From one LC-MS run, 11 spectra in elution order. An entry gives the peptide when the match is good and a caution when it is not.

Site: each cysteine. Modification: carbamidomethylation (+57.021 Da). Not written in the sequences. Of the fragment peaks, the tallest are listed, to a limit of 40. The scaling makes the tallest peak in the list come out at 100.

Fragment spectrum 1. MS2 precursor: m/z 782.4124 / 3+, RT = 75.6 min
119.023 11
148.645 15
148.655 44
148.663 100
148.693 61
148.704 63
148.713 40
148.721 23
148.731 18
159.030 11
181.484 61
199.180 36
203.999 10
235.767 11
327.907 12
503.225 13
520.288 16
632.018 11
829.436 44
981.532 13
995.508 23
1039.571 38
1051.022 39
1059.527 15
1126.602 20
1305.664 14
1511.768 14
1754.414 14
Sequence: not identified

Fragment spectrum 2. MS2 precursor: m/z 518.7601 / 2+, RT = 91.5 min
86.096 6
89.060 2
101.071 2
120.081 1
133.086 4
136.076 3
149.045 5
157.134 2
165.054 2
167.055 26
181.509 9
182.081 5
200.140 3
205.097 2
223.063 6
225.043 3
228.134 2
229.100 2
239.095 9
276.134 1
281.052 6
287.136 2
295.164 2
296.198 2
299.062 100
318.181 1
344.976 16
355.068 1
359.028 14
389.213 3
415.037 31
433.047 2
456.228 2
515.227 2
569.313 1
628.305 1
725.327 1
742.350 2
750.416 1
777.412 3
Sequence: TGQPMINLY (85%)
Precursor mass error: -0.3 ppm
Specificity: one end was not made by the enzyme
Peaks accounted for: 86.096 (imm(L/I)), 101.071 (imm(Q)), 136.076 (imm(Y)), 182.081 (y1), 287.136 (b3), 295.164 (y2), 515.227 (b5), 628.305 (b6), 725.327 (b7-NH3), 742.350 (b7)

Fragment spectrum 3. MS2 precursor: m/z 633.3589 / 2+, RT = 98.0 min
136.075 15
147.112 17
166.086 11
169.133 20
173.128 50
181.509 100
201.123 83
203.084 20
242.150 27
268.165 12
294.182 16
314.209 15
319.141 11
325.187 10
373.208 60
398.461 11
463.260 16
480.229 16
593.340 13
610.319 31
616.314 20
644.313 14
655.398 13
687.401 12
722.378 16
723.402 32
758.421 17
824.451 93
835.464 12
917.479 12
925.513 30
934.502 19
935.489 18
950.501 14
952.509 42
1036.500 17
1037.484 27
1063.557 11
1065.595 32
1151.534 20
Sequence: SLLQTLSTQFK (99%)
Precursor mass error: +0.4 ppm
Specificity: one end was not made by the enzyme
Peaks accounted for: 147.112 (y1), 173.128 (a2), 201.123 (b2), 242.150 (internal LQ), 294.182 (y2), 314.209 (b3), 610.319 (y5), 723.402 (y6), 824.451 (y7), 934.502 (y8-H2O), 935.489 (y8-NH3), 952.509 (y8), 1065.595 (y9)

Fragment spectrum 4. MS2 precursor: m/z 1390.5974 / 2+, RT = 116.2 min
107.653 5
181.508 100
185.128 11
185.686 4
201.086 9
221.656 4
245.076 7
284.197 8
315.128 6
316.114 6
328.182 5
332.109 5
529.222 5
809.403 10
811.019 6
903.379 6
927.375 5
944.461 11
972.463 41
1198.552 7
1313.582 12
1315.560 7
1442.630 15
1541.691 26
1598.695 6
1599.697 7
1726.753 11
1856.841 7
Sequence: ALVLDCHYPEDEVGQEDEAESDIF (90%)
Precursor mass error: -0.2 ppm
Specificity: one end was not made by the enzyme
Peaks accounted for: 185.128 (b2), 201.086 (internal EA), 245.076 (internal ED), 284.197 (b3), 315.128 (internal GQE), 316.114 (internal DEA), 332.109 (internal ESD), 809.403 (b7), 944.461 (a8), 972.463 (b8), 1198.552 (b10), 1313.582 (b11), 1442.630 (b12), 1541.691 (b13), 1598.695 (b14), 1599.697 (b14 13C), 1726.753 (b15)

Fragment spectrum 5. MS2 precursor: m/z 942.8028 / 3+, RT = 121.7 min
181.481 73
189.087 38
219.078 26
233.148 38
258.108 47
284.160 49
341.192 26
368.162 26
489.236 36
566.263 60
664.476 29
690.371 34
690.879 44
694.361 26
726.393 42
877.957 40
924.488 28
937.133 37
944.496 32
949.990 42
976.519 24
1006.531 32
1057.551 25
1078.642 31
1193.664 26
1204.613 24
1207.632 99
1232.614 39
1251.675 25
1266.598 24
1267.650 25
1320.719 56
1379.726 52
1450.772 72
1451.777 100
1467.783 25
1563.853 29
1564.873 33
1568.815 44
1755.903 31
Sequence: QEVENNTLGSPAASELLEHLKPTYW (90%)
Precursor mass error: -0.2 ppm
Specificity: one end was not made by the enzyme
Peaks accounted for: 258.108 (b2), 368.162 (y2), 566.263 (y4), 694.361 (y5), 877.957 (y15 2+), 937.133 (precursor-NH3 3+), 944.496 (y7), 949.990 (y17 2+), 1006.531 (y18 2+), 1568.815 (y13-H2O)

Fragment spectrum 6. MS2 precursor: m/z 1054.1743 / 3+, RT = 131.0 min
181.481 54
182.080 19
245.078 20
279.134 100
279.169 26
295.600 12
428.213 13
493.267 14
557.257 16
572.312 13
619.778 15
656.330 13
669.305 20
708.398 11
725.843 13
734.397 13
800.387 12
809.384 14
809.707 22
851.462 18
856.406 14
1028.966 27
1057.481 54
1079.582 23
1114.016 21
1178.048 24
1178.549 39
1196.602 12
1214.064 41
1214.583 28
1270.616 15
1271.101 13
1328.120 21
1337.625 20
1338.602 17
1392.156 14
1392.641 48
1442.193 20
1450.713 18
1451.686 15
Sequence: VADHIGSEHYEVLFNSEEGIQALDEVIF (90%)
Precursor mass error: -0.8 ppm
Specificity: one end was not made by the enzyme
Peaks accounted for: 279.169 (y2), 428.213 (internal EGIQ), 619.778 (b11 2+), 669.305 (b12 2+), 725.843 (b13 2+), 809.384 (b8), 856.406 (b15 2+), 1028.966 (b18 2+), 1057.481 (b19 2+), 1114.016 (b20 2+), 1178.048 (b21 2+), 1178.549 (b21 2+ 13C), 1337.625 (b12), 1392.156 (b25 2+), 1450.713 (b13)

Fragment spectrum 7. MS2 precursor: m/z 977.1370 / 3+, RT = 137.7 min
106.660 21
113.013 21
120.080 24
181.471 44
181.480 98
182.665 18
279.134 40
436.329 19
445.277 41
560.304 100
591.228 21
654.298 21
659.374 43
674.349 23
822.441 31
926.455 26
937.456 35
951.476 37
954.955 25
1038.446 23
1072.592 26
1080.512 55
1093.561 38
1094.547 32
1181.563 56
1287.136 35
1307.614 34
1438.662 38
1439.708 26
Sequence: GVLACLDGYMNIALEQTEEYVN[Deamidated]GQLK (90%)
Precursor mass error: +0.2 ppm
Peaks accounted for: 445.277 (y4), 560.304 (y5), 659.374 (y6), 822.441 (y7), 951.476 (y8), 1080.512 (y9), 1181.563 (y10), 1307.614 (b12), 1438.662 (y12)

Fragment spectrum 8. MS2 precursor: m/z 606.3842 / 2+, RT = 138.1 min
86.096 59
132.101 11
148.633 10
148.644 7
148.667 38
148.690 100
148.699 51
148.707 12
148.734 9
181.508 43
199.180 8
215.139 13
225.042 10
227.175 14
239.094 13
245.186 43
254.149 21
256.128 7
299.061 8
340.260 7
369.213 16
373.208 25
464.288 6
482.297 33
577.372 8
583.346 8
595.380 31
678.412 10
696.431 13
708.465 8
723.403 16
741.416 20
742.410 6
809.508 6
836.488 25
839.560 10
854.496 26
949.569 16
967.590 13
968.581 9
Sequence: ASITPGTILIIL (90%)
Precursor mass error: +0.1 ppm
Specificity: one end was not made by the enzyme
Peaks accounted for: 86.096 (imm(L/I)), 132.101 (y1), 227.175 (y2-H2O), 245.186 (y2), 254.149 (b3-H2O), 256.128 (internal TPG), 340.260 (y3-H2O), 369.213 (internal ITPG), 373.208 (b4), 482.297 (internal PGTIL), 595.380 (internal PGTILI), 723.403 (b8-H2O), 741.416 (b8), 836.488 (b9-H2O), 839.560 (y8), 854.496 (b9), 949.569 (b10-H2O), 967.590 (b10)

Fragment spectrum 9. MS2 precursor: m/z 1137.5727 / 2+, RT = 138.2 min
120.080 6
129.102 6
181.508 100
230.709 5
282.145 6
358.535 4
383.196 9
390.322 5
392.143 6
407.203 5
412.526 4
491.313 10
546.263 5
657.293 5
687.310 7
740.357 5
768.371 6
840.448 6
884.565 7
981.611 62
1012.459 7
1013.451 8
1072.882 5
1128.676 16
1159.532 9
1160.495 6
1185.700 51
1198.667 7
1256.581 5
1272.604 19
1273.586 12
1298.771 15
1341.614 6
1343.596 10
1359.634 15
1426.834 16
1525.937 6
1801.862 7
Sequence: MKFDVFEDFISPTTAAQTLL (90%)
Precursor mass error: +0.8 ppm
Specificity: one end was not made by the enzyme
Peaks accounted for: 120.080 (imm(F)), 407.203 (b3), 768.371 (b6), 1012.459 (b8), 1159.532 (b9), 1272.604 (b10), 1341.614 (b11-H2O), 1359.634 (b11)

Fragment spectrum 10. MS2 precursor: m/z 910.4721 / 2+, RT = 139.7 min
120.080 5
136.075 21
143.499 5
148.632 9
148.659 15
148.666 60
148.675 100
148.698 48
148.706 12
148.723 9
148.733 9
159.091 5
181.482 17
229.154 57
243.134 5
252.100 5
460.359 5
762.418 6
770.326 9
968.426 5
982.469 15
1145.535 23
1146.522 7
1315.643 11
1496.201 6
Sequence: IPELGEEDVYIGYLPL (90%)
Precursor mass error: +0.3 ppm
Specificity: one end was not made by the enzyme
Peaks accounted for: 136.075 (imm(Y)), 229.154 (y2), 982.469 (b9), 1145.535 (b10), 1315.643 (b12)

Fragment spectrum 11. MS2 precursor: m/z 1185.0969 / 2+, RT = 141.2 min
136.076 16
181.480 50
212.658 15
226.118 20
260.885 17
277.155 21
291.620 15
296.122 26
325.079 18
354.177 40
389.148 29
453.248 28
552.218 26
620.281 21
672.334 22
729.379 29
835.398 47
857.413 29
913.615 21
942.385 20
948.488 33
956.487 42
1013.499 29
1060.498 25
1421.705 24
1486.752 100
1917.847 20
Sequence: IYLCDIGIPQQVFQEVGINY (60%)
Peaks accounted for: 136.076 (imm(Y)), 277.155 (b2), 296.122 (y2), 354.177 (internal PQQ), 389.148 (internal LCD), 453.248 (internal PQQV), 835.398 (b7), 948.488 (b8), 1421.705 (y12)

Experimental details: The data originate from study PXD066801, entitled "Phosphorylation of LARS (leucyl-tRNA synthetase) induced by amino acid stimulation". Derived from Homo sapiens. Sample details: strain: HEK293T; material: cells; genotype: overexpression of FLAG-tagged LARS; extract: anti-FLAG affinity purification, in-gel digest of LARS band. Digestion enzyme: trypsin. Acquisition instrument: Orbitrap Eclipse.